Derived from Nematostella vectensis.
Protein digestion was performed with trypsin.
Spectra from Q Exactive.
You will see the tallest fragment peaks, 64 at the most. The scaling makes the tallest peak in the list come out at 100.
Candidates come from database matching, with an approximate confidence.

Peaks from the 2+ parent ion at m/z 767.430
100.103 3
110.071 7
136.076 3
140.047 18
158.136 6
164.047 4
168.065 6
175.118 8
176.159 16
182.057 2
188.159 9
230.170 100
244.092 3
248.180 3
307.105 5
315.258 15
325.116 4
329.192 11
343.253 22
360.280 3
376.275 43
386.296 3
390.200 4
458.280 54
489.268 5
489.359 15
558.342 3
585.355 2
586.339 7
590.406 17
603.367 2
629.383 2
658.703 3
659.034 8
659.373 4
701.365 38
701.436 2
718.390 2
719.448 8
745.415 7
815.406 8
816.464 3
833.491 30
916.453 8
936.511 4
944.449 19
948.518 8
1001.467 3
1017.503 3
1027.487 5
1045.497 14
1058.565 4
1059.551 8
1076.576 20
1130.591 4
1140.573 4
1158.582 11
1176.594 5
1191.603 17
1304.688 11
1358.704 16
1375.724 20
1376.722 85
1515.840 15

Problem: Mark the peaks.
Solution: 376.275 (y(1) +K[TMT6plex]); 489.359 (y(2) +L); 590.406 (y(3) +T); 719.448 (y(4) +E); 833.491 (y(5) +N); 948.518 (y(6) +D); 1076.576 (y(7) +Q); 1191.603 (y(8) +D); 343.253 (b(1) +[TMT6plex]-L); 458.280 (b(2) +D); 586.339 (b(3) +Q); 701.365 (b(4) +D); 815.406 (b(5) +N); 944.449 (b(6) +E); 1045.497 (b(7) +T); 1158.582 (b(8) +L); 701.436 (y(4)-H2O); 816.464 (y(5)-NH3); 1058.565 (y(7)-H2O); 1059.551 (y(7)-NH3); 1027.487 (b(7)-H2O); 1140.573 (b(8)-H2O); 315.258 (a(1)); 558.342 (a(3)); 916.453 (a(6)); 1017.503 (a(7)); 1130.591 (a(8)); 244.092 (DQ internal); 230.170 (cleaved tag)

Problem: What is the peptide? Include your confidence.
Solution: [TMT6plex]-LDQDNETLK[TMT6plex] (firm)

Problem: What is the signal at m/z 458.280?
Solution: Peak m/z 458.280 -> b(2): the first 2 residues (LD), charge 1+.

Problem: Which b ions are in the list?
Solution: b1, b2, b3, b4, b5, b6, b7 and b8.